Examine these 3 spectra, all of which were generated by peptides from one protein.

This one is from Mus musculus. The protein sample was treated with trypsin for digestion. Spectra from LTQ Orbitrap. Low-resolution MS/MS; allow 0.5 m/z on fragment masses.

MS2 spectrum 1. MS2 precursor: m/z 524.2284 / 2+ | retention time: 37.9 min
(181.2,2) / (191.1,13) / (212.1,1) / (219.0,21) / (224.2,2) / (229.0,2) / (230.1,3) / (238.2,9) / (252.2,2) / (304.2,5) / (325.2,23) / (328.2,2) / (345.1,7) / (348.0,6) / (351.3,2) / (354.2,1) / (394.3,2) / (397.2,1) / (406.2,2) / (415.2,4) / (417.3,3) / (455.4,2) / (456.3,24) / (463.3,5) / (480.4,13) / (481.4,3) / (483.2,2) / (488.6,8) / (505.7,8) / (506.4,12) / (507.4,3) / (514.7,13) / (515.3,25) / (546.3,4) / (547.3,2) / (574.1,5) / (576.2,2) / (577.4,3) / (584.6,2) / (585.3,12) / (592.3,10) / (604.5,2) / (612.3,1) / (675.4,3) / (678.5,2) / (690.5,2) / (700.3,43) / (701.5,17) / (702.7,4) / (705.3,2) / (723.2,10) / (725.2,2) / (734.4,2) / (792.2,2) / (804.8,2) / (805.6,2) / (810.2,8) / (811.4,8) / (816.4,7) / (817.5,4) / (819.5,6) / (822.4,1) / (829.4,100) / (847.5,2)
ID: AFEDEMSGR(+6)
Certainty: firm, 99%
Not ruled out: -
Annotation:
181.2,y(1)
238.2,y(2)
325.2,y(3)
456.3,y(4)
585.3,y(5)
700.3,y(6)
829.4,y(7)
415.2,y(7)++
219.0,b(2)
348.0,b(3)
463.3,b(4)
592.3,b(5)
723.2,b(6)
810.2,b(7)
574.1,b(5)-H2O
191.1,a(2)
515.3,parent-H2O++
701.5,y(6) isotope

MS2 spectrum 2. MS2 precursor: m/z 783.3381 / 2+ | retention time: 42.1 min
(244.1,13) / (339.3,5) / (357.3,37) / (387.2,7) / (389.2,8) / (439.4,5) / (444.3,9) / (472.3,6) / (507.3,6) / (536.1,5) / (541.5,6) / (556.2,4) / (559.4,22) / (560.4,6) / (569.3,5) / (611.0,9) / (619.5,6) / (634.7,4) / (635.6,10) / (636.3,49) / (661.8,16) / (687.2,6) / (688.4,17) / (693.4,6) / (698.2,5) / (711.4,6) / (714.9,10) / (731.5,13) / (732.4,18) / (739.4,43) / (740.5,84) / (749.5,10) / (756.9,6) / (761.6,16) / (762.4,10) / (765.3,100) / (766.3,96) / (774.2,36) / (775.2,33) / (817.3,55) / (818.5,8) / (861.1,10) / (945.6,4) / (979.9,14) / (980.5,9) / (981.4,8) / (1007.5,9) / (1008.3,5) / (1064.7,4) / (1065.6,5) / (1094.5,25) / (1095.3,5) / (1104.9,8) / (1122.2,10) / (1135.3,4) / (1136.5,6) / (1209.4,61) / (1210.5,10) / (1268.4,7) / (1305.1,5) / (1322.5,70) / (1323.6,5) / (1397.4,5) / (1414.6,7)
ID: NEIDNYEEDYQK(+6)
Certainty: firm, 99%
Not ruled out: -
Annotation:
444.3,y(3)
559.4,y(4)
688.4,y(5)
817.3,y(6)
980.5,y(7)
1094.5,y(8)
1209.4,y(9)
1322.5,y(10)
661.8,y(10)++
244.1,b(2)
357.3,b(3)
472.3,b(4)
749.5,b(6)
1007.5,b(8)
1122.2,b(9)
339.3,b(3)-H2O
569.3,b(5)-NH3
731.5,b(6)-H2O
732.4,b(6)-NH3
861.1,b(7)-NH3
1268.4,b(10)-NH3
774.2,parent-H2O++
560.4,y(4) isotope
1008.3,b(8) isotope
1095.3,y(8) isotope
1210.5,y(9) isotope
1323.6,y(10) isotope

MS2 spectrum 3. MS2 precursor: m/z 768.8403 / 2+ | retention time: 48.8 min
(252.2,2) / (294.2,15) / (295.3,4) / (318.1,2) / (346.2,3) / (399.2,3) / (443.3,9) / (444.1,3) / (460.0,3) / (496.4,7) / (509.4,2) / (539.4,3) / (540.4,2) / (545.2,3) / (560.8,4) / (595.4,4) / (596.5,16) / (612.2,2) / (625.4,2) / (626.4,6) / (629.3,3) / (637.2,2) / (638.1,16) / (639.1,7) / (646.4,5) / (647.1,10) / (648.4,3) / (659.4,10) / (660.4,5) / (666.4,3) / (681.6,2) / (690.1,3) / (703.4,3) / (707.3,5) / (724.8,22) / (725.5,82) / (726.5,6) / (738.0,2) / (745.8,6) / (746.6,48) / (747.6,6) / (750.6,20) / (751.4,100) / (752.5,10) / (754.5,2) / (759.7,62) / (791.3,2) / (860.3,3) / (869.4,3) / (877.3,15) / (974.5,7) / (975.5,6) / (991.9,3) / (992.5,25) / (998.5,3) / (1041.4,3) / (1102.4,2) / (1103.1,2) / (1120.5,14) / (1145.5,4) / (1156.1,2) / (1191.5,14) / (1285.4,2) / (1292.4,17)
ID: MLTAQDMSYDEAR(+6)
Certainty: firm, 99%
Not ruled out: -
Annotation:
252.2,y(2)
496.4,y(4)
659.4,y(5)
746.6,y(6)
877.3,y(7)
992.5,y(8)
1120.5,y(9)
560.8,y(9)++
1191.5,y(10)
596.5,y(10)++
1292.4,y(11)
647.1,y(11)++
703.4,y(12)++
346.2,b(3)
545.2,b(5)
791.3,b(7)
1041.4,b(9)
974.5,y(8)-H2O
1102.4,y(9)-H2O
638.1,y(11)-H2O++
399.2,b(4)-H2O
318.1,a(3)
759.7,parent-H2O++
747.6,y(6) isotope

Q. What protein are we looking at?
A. Spectrin beta chain, non-erythrocytic 1 (Sptbn1, Q62261).